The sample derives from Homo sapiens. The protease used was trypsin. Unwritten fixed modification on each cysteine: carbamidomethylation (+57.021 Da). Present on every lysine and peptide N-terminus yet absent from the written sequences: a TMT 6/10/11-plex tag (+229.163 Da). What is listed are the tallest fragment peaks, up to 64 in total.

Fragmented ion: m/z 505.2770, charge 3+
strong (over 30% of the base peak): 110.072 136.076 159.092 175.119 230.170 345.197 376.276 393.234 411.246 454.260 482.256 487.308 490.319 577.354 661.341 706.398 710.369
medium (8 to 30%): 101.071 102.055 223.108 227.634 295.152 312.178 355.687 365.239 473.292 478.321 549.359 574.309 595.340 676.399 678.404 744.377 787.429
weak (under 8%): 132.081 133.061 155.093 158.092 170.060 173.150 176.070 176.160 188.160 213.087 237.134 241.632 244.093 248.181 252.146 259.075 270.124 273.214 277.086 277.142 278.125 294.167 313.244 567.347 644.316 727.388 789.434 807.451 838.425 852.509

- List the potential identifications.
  {"DHIDQWNK": 0.99}

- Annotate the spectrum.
  376.276 → y_1+
490.319 → y_2+
676.399 → y_3+
345.197 → b_1+
482.256 → b_2+
241.632 → b_2++
595.340 → b_3+
710.369 → b_4+
355.687 → b_4++
838.425 → b_5+
473.292 → y_2-NH3+
787.429 → y_4-NH3+
454.260 → a_2+
567.347 → a_3+
244.093 → DQ internal
101.071 → Imm-Q
110.072 → Imm-H
159.092 → Imm-W
230.170 → cleaved tag

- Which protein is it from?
  Mitogen-activated protein kinase 9 (MAPK9, P45984), residues 229 to 236 (shared; other genes: 1).